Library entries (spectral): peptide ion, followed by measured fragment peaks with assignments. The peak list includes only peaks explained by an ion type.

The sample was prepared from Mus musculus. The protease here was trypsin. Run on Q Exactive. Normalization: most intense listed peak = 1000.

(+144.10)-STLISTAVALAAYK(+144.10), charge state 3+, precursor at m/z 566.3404
136.076,285 <imm. Y>
143.118,44 <int. AV-28>
145.108,123 <cleaved tag>
157.134,87 <int. AL-28>
171.113,59 <int. AV>
185.128,78 <int. AL>
201.123,37 <int. IS>
232.141,41 <b1>
256.165,58 <int. ALA>
291.214,1000 <y1>
333.189,38 <b2>
418.278,67 <a3>
446.273,321 <b3>
454.278,564 <y2>
525.316,517 <y3>
559.357,321 <b4>
596.353,525 <y4>
646.390,88 <b5>
709.437,165 <y5>
729.427,342 <b6-18>
747.439,112 <b6>
780.474,118 <y6>
800.462,370 <b7-18>
818.475,348 <b7>
917.542,150 <b8>
988.581,125 <b9>
Assignment confidence: secure

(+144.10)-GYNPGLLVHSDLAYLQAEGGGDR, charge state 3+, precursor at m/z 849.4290
110.071,1000 <imm. H>
136.076,633 <imm. Y>
145.109,326 <cleaved tag>
158.093,136 <y1-17>
175.119,584 <y1>
202.131,165 <b1>
225.098,210 <int. HS>
237.134,90 <int. VH>
242.150,85 <int. LQ>
268.165,117 <int. PGL>
322.115,133 <int. HSD-18>
337.200,96 <a2>
340.125,219 <int. HSD>
365.194,159 <b2>
381.250,172 <int. PGLL>
444.184,130 <y5-17>
451.242,78 <a3>
453.210,90 <int. HSDL>
461.210,353 <y5>
479.236,968 <b3>
524.245,117 <y10-18^2>
548.306,108 <b9^2>
576.288,81 <b4>
590.255,187 <y6>
633.312,632 <b5>
640.334,89 <b11-18^2>
649.336,577 <b11^2>
661.289,217 <y7>
718.398,353 <a6>
741.398,124 <b13^2>
746.395,830 <b6>
772.326,100 <y8-17>
789.348,346 <y8>
831.488,113 <a7>
859.481,674 <b7>
902.433,330 <y9>
958.549,335 <b8>
1065.494,321 <y10>
1136.526,302 <y11>
1249.620,231 <y12>
1364.641,151 <y13>
1451.681,210 <y14>
1452.677,226 <y14 isotope>
1588.718,97 <y15>
1589.721,122 <y15 isotope>
Assignment confidence: secure

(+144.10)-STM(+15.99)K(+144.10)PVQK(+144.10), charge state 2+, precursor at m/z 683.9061
145.108,125 <cleaved tag>
232.141,57 <b1>
291.215,251 <y1>
333.190,30 <b2>
401.264,50 <y2-18>
402.246,103 <y2-17>
416.225,35 <b3-64>
419.273,119 <y2>
444.298,40 <y5^2>
615.395,532 <y4>
651.910,1000 <precursor-64^2>
688.424,158 <b4-64>
724.430,32 <a4>
752.419,42 <b4>
884.544,43 <b6-64>
887.595,66 <y5>
948.552,31 <b6>
970.625,53 <y6-64>
1012.602,41 <b7-64>
1071.676,60 <y7-64>
Assignment confidence: secure

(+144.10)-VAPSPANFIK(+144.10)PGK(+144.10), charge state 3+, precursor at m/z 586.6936
120.081,169 <imm. F>
141.102,77 <int. AP-28>
145.109,495 <cleaved tag>
157.097,67 <int. PS-28>
169.097,77 <int. AP>
185.092,84 <int. PS>
216.182,107 <a1>
244.177,179 <b1>
283.140,121 <int. PAN>
291.215,482 <y1>
315.215,97 <b2>
348.237,114 <y2>
359.247,89 <y4^2>
430.208,71 <int. PANF>
445.289,1000 <y3>
481.290,82 <b4-18>
489.322,69 <y6^2>
499.300,170 <b4>
546.345,88 <y7^2>
581.865,52 <y8^2>
630.390,452 <y9^2>
647.400,51 <int. NFIK(+144.10)>
667.392,67 <b6>
673.906,141 <y10^2>
717.487,308 <y4>
722.433,160 <y11^2>
757.951,68 <y12^2>
781.427,178 <b7>
815.492,137 <int. PANFIK(+144.10)>
830.571,89 <y5>
928.502,52 <b8>
977.639,78 <y6>
1091.683,68 <y7>
1259.775,50 <y9>
Assignment confidence: secure

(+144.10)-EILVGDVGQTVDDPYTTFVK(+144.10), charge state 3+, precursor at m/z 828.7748
101.071,48 <imm. Q>
120.081,69 <imm. F>
136.076,97 <imm. Y>
145.108,121 <cleaved tag>
173.129,145 <int. TV-28>
185.092,72 <int. DP-28>
186.087,84 <int. GQ>
201.123,74 <int. TV>
213.087,82 <int. DP>
233.128,220 <int. PY-28>
246.156,57 <a1>
261.123,119 <int. PY>
272.124,58 <int. VGD>
274.152,241 <b1>
291.215,715 <y1>
344.160,102 <int. PYT-18>
359.241,61 <a2>
362.171,86 <int. PYT>
387.236,483 <b2>
390.283,413 <y2>
472.326,154 <a3>
500.320,910 <b3>
537.352,298 <y3>
571.394,58 <a4>
599.389,468 <b4>
638.401,283 <y4>
739.448,257 <y5>
771.438,1000 <b6>
870.506,198 <b7>
902.512,92 <y6>
927.528,129 <b8>
999.564,370 <y7>
1055.590,52 <b9>
1114.593,54 <y8>
1229.618,75 <y9>
Assignment confidence: secure